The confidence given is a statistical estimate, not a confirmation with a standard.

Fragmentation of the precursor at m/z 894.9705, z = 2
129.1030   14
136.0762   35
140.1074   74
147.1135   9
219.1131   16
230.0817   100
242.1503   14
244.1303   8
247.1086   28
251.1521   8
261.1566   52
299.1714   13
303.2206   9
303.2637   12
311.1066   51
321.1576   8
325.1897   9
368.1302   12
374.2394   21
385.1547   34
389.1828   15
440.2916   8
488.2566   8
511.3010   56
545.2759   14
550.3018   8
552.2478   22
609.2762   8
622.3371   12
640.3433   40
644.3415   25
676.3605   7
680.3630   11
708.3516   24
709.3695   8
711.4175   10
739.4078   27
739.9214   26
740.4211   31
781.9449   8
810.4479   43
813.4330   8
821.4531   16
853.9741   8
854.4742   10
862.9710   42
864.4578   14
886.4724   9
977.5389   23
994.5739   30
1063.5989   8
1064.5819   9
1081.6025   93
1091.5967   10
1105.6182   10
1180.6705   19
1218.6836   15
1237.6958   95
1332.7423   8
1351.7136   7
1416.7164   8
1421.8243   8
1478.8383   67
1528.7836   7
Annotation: y1 +K (147.1135), y2 +N (261.1566), y3 +I (374.2394), y4 +H (511.3010), y5 +E (640.3433), y6 +V (739.4078), y7 +A (810.4479), y8 +K(+56.03) (994.5739), y9 +S (1081.6025), y10 +V (1180.6705), y11 +G (1237.6958), y12 +K(+56.03) (1421.8243), y12(2+) (711.4175), y13 +G (1478.8383), y13(2+) (739.9214), y14(2+) +M(+15.99) (813.4330), b2 +YM(+15.99) (311.1066), b3 +G (368.1302), b4 +K(+56.03) (552.2478), b5 +G (609.2762), b6 +V (708.3516), b13 (1528.7836), y1-H2O (129.1030), y2-NH3 (244.1303), y5-H2O (622.3371), y8-NH3 (977.5389), y9-H2O (1063.5989), y9-NH3 (1064.5819), b2-CH4SO (247.1086), b5-CH4SO (545.2759), b6-CH4SO (644.3415), b7-H2O(2+) (389.1828), b12-CH4SO (1351.7136), precursor-CH4SO(2+) (862.9710), int GK(+56.03) (242.1503), int HI (251.1521), int GK(+56.03)G (299.1714), immonium Y (136.0762), y13(2+) isotope (740.4211)
Call: YM(+15.99)GK(+56.03)GVSK(+56.03)AVEHINK
Probability: 90%
Competing matches: nothing close
Modified residues: oxidation on M2, propionylation on K4 and propionylation on K8
Elemental formula: C79H129N21O24S
Backbone bonds with an ion: 14 of 14
Taxon: Homo sapiens
Residues whose order the peaks leave open: none

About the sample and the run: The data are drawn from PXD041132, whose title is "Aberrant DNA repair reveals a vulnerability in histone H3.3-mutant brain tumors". Sample species: Homo sapiens. Recorded for this sample: strain: U2OS; material: cells (histone gel bands from total extract). Digestion protease: trypsin. The peptide ions were fragmented by HCD; the mass spectrometer was Q Exactive HF.